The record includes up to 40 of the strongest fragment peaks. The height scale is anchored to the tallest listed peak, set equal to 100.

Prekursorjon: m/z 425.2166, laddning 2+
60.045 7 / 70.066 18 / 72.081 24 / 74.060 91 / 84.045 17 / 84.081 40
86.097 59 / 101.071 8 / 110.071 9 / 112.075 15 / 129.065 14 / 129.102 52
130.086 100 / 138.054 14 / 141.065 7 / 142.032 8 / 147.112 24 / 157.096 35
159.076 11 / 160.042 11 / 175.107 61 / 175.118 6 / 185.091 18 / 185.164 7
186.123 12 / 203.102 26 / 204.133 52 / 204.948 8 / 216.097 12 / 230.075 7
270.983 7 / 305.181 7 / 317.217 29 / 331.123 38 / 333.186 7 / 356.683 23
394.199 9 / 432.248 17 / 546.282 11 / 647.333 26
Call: TTTNDIGK 0.99
Modifications: none | Monoisotopic mass: 848.4240 Da | Share of listed intensity explained: 70% | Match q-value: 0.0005 | Protein: Aminomethyltransferase (gcvT, A0A0K2G6S5) | Location: 68-75 | Species: Nitrospira moscoviensis | Precursor neutral mass: 848.419 Da
Identified fragments:
60.045 7 ? / 70.066 18 ? / 72.081 24 ? / 74.060 91 a1 / 84.045 17 ? / 84.081 40 imm K-NH3
86.097 59 imm L/I / 101.071 8 ? / 110.071 9 ? / 112.075 15 ? / 129.065 14 ? / 129.102 52 y1-H2O
130.086 100 y1-NH3 / 138.054 14 ? / 141.065 7 ? / 142.032 8 ? / 147.112 24 y1 / 157.096 35 ?
159.076 11 ? / 160.042 11 ? / 175.107 61 a2 / 175.118 6 ? / 185.091 18 b2-H2O / 185.164 7 ?
186.123 12 y2-H2O / 203.102 26 b2 / 204.133 52 y2 / 204.948 8 ? / 216.097 12 internal TN / 230.075 7 internal ND
270.983 7 ? / 305.181 7 ? / 317.217 29 y3 / 331.123 38 internal TND / 333.186 7 ? / 356.683 23 ?
394.199 9 ? / 432.248 17 ? / 546.282 11 y5 / 647.333 26 y6

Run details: organism=Nitrospira moscoviensis. Experimental condition: run type: fraction series; strain: M-1; genome: NZ_CP011801.1; material: cells; medium: NOB mineral salts medium with nitrite; setting: membrane bioreactor, steady state; extract: soluble protein fraction, high pH reversed-phase fractionated; fraction: high pH fraction 1. Proteins were cut into peptides with trypsin. Spectra from Q Exactive.